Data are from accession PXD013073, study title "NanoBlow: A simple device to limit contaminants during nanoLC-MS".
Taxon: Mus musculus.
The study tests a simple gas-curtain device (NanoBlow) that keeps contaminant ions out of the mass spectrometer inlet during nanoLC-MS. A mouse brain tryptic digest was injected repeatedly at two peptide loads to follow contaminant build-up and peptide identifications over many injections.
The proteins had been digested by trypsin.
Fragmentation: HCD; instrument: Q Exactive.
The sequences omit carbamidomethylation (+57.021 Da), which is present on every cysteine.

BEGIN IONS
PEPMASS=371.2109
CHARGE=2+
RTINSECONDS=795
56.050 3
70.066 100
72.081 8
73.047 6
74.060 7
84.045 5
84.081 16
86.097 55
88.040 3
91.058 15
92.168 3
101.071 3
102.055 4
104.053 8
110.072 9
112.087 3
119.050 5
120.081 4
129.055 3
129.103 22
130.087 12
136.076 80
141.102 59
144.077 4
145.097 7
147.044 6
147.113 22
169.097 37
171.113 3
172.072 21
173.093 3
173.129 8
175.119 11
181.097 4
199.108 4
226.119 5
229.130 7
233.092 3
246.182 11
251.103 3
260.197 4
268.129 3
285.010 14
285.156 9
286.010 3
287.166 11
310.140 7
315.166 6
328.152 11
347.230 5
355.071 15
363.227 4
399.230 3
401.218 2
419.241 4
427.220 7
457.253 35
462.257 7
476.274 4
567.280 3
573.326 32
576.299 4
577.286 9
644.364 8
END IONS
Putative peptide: PAPTEVK 30%; alternatively NGIPANR 25%
Neutral mass: 740.407 Da
Marked peaks (first sequence):
* 70.07 = Imm-P
* 72.08 = Imm-V
* 74.06 = Imm-T
* 84.05 = Imm-E-H2O
* 84.08 = Imm-K-NH3
* 102.06 = Imm-E
* 129.10 = y_1-H2O
* 130.09 = y_1-NH3
* 141.10 = a_2
* 147.11 = y_1
* 169.10 = b_2
* 246.18 = y_2
* 287.17 = y_5(2+)
* 310.14 = internal-PTE-H2O
* 328.15 = internal-PTE
* 427.22 = internal-PTEV
* 476.27 = y_4
* 573.33 = y_5
* 644.36 = y_6